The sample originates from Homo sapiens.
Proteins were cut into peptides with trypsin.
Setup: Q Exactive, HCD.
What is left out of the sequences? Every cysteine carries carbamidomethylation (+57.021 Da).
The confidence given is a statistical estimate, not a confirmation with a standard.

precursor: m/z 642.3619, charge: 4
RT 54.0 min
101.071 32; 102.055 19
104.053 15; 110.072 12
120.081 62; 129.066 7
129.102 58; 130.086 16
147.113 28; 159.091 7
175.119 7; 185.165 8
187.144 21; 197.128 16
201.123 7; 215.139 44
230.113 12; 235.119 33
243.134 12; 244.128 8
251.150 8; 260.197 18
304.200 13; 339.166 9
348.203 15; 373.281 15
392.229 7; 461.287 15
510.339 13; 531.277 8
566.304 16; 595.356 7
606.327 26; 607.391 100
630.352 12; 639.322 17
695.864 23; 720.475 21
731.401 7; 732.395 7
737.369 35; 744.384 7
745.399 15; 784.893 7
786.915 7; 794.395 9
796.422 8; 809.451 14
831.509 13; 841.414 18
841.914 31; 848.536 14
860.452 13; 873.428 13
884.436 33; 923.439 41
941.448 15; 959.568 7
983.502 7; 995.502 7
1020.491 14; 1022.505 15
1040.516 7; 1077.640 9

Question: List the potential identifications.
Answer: KDSLSVNEFKELVTQQLPHLLK
Est. probability: 99%
Alternative assignments: none found

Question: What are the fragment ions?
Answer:
y(5)	607.391
imm. F	120.081
y(1)-H2O	129.102
int EL-CO	215.139
int PH	235.119
imm. Q	101.071
y(1)	147.113
b(12) 2+	695.864
y(6)	720.475
y(3) 2+	187.144
imm. E	102.055
y(2)	260.197
b(11) 2+	639.322
y(1)-NH3	130.086
int LPHL	461.287
int LPH	348.203
b(13) 2+	745.399
y(3)	373.281
y(7)	848.536
b(9)	1020.491
y(4)	510.339
b(8)	873.428
y(5) 2+	304.200
y(7)-NH3	831.509
int EL	243.134
int TQ	230.113
b(6)	630.352
imm. H	110.072
y(9)	1077.640
b(2)	244.128
int HL	251.150
b(5)	531.277
y(8)-NH3	959.568
b(7)	744.384
b(14)-H2O 2+	786.915
int SL	201.123

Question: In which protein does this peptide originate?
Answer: Protein S100-A13 (S100A13, Q99584), residues 30 to 51.

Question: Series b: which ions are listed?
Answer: b2, b5, b6, b7, b8, b9, b11, b12 and b13.

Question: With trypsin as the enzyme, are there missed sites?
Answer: 2 missed: after K1 and K10.